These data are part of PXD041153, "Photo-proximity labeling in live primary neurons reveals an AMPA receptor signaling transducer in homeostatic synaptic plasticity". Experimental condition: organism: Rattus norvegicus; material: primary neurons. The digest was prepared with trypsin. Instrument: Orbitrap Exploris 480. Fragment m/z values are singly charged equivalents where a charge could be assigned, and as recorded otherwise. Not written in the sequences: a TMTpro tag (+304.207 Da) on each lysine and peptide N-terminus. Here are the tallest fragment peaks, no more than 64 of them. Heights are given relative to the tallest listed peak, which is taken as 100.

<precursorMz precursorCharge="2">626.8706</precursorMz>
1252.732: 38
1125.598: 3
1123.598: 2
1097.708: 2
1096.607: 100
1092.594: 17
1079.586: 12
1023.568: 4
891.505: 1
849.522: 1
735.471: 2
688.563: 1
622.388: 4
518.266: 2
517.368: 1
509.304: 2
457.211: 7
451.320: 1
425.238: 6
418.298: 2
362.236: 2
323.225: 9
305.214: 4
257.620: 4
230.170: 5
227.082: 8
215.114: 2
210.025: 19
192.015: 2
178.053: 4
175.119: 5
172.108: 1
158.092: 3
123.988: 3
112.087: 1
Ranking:
1. GFLLGGTAGR	90%
Mods: only the fixed ones
Monoisotopic mass: 1251.7260 Da
Error: +0.5 ppm
Cleavages seen: 6 of 9
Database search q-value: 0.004
Residues whose order the peaks leave open: T7-G9
Fragment ions: p = 1252.732; y1 = 175.119; intact tag = 305.214; b3 = 622.388; y1-NH3 = 158.092; b1 = 362.236; b2 = 509.304; b4 = 735.471; y6 = 518.266; y2-NH3 = 215.114; imm R-NH3 = 112.087; b6 = 849.522; y9 = 891.505